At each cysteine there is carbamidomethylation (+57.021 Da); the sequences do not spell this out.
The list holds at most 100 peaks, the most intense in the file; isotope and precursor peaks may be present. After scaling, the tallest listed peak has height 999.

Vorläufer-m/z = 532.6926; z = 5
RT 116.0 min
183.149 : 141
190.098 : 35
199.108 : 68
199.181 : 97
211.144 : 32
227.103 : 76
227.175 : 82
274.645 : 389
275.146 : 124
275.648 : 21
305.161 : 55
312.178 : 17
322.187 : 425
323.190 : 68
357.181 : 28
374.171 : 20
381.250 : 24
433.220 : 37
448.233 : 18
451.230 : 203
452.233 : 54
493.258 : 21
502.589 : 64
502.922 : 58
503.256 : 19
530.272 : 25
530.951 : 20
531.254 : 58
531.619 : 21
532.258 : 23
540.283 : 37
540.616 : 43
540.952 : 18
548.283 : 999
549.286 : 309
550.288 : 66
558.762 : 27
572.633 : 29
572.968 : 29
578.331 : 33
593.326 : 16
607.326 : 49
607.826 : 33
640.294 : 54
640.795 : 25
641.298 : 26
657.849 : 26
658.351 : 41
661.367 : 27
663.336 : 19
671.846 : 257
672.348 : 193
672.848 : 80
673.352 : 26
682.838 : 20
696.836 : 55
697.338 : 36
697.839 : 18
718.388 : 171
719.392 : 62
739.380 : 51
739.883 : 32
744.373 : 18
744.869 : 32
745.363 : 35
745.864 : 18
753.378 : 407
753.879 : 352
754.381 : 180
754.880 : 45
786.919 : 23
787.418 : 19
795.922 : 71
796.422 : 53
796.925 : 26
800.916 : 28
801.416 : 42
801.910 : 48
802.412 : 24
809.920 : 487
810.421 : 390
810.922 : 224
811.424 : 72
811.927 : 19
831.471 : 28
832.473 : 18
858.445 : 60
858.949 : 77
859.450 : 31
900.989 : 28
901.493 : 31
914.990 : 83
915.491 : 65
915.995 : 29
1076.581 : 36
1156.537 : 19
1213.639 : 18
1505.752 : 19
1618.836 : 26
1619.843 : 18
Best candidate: IIVHDDRLNHEYLPILGLPEFR
Confidence: confident, 99%
Modifications: none
Molecular formula: C123H191N33O33
Calculated monoisotopic mass: 2658.4282 Da
Precursor mass error: -0.6 ppm
Explained intensity: 88%
Cleavages seen: 14 of 21
Protein's organism: Dicentrarchus labrax
Residues the ladder does not order: V3-D5, D6-N9, F21-R22
Annotation:
y2+: 322.187
y3+: 451.230
y4+: 548.283
y4++: 274.645
y5+: 661.367
y6+: 718.388
y7+: 831.471
b2+: 227.175
b5+: 578.331
b9+: 1076.581
b10+: 1213.639
b10++: 607.326
b11++: 671.846
b11+++: 448.233
b12+: 1505.752
b12++: 753.378
b12+++: 502.589
b13+: 1618.836
b13++: 809.920
b13+++: 540.283
b14++: 858.445
b14+++: 572.633
b15++: 914.990
y2-NH3+: 305.161
y3-H2O+: 433.220
y4-H2O+: 530.272
b11-NH3++: 663.336
b12-H2O++: 744.373
b12-NH3++: 744.869
b13-H2O++: 800.916
a2+: 199.181
internal LP-CO: 183.149
internal PE-CO: 199.108
internal LP: 211.144
internal PE: 227.103
internal PEF: 374.171
internal PILG: 381.250
y4++ 13C: 275.146
y4++ 13C2: 275.648
y2+ 13C: 323.190
y3+ 13C: 452.233
b12+++ 13C: 502.922
b12+++ 13C2: 503.256
b13+++ 13C: 540.616
b13+++ 13C2: 540.952
y4+ 13C: 549.286
y4+ 13C2: 550.288
b14+++ 13C: 572.968
b10++ 13C: 607.826
b11++ 13C: 672.348
b11++ 13C2: 672.848
b11++ 13C3: 673.352
y6+ 13C: 719.392
b12++ 13C: 753.879
b12++ 13C2: 754.381
b12++ 13C3: 754.880
b13-H2O++ 13C: 801.416
b13-H2O++ 13C2: 801.910
b13-H2O++ 13C3: 802.412
b13++ 13C: 810.421
b13++ 13C2: 810.922
b13++ 13C3: 811.424
y7+ 13C: 832.473
b14++ 13C: 858.949
b14++ 13C2: 859.450
b15++ 13C: 915.491
b15++ 13C2: 915.995
b13+ 13C: 1619.843

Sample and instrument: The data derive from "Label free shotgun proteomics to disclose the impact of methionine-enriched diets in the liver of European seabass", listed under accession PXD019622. Species sampled: Dicentrarchus labrax. Sample details: material: liver; time: 85 days of feeding. Cleavage enzyme: trypsin. The instrument in this experiment was Q Exactive.